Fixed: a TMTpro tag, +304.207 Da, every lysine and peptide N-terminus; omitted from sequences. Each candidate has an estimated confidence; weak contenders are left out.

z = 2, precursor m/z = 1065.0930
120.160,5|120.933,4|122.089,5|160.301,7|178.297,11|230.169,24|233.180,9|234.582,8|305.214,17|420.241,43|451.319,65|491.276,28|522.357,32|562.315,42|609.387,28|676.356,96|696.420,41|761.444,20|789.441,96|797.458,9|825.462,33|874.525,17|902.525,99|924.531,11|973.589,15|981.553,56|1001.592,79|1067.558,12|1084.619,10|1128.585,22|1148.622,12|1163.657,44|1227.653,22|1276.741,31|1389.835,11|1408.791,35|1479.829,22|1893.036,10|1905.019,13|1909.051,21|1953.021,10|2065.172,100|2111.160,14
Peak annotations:
- 451.32: y1
- 522.36: y2
- 609.39: y3
- 696.42: y4
- 825.46: y5
- 924.53: y6
- 981.55: y7
- 1128.59: y8
- 1227.65: y9
- 420.24: b1
- 491.28: b2
- 562.32: b3
- 676.36: b4
- 789.44: b5
- 902.53: b6
- 1001.59: b7
- 1148.62: b8
- 1163.66: y9-CH4SO
- 1276.74: y10-CH4SO
- 761.44: a5
- 874.53: a6
- 305.21: tag ion
Putative peptide: DAANILVM[+15.9949]GVESSAK
Match probability: 99%
Formula: C79[13C]14H159N19[15N]4O30S | Calculated mass: 2128.1695 Da | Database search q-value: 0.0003 | From protein: Required for meiotic nuclear division protein 1 homolog (Rmnd1, Q8CI78) | Location: 206-220 | Neutral mass: 2128.171 Da

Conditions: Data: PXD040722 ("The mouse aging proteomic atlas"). The biological material was derived from Mus musculus. Enzymatic digestion was performed using trypsin. Instrument for these spectra: Orbitrap Fusion Lumos.